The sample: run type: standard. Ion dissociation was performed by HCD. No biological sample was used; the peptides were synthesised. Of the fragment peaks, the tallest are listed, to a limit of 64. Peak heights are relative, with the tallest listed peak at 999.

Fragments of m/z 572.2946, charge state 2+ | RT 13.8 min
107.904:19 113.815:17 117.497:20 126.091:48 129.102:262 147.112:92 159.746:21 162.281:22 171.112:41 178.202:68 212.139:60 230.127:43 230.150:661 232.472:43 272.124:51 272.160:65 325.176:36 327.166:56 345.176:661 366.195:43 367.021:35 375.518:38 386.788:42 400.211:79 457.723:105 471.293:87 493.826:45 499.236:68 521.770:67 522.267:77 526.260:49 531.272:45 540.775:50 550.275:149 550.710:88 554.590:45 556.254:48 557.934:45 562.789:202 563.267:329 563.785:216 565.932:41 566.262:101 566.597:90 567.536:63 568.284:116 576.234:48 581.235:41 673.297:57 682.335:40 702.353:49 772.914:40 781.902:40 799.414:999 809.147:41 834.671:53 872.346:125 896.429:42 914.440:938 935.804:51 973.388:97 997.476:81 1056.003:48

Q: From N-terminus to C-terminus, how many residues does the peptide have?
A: Its length is 10 residues.

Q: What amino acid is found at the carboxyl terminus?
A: K (lysine).

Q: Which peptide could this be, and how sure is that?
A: TKDPC[+57.0215]APQVK
Posterior probability: 0.99
Lower-ranked matches: n/a

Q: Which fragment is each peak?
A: [(147.112, "y1"), (471.293, "y4"), (702.353, "y6"), (799.414, "y7"), (400.211, "y7^2+"), (914.440, "y8"), (457.723, "y8^2+"), (521.770, "y9^2+"), (230.150, "b2"), (345.176, "b3"), (673.297, "b6"), (997.476, "b9"), (499.236, "b9^2+"), (129.102, "y1-18"), (896.429, "y8-18"), (212.139, "b2-18"), (327.166, "b3-18"), (563.785, "precursor-17^2+")]